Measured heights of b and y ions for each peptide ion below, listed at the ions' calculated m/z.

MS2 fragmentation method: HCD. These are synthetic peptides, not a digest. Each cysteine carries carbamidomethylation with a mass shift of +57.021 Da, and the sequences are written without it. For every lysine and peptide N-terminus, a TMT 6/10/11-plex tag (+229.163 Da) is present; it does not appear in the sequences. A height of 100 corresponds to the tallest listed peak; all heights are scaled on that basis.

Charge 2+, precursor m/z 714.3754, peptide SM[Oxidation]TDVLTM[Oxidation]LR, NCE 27
175.119 [80] [y1]
288.203 [9] [y2]
317.202 [25] [b1]
435.238 [9] [y3]
464.238 [9] [b2]
536.286 [11] [y4]
565.285 [7] [b3]
649.370 [12] [y5]
680.312 [100] [b4]
748.439 [92] [y6]
779.381 [19] [b5]
863.466 [22] [y7]
892.465 [23] [b6]
964.513 [10] [y8]
993.512 [14] [b7]
1140.548 [10] [b8]
1253.632 [8] [b9]

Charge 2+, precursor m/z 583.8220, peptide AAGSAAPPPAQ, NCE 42
147.076 [24] [y1]
218.114 [12] [y2]
301.207 [20] [b1]
315.166 [28] [y3]
372.244 [10] [b2]
412.219 [83] [y4]
429.266 [13] [b3]
509.272 [26] [y5]
516.298 [64] [b4]
587.335 [100] [b5]
658.372 [84] [b6]
755.425 [4] [b7]

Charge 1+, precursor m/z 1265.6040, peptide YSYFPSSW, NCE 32
205.097 [2] [y1]
292.129 [5] [y2]
393.234 [23] [b1]
476.214 [12] [y4]
480.266 [46] [b2]
623.282 [7] [y5]
643.329 [93] [b3]
790.397 [100] [b4]
887.450 [3] [b5]
974.482 [10] [b6]
1061.514 [10] [b7]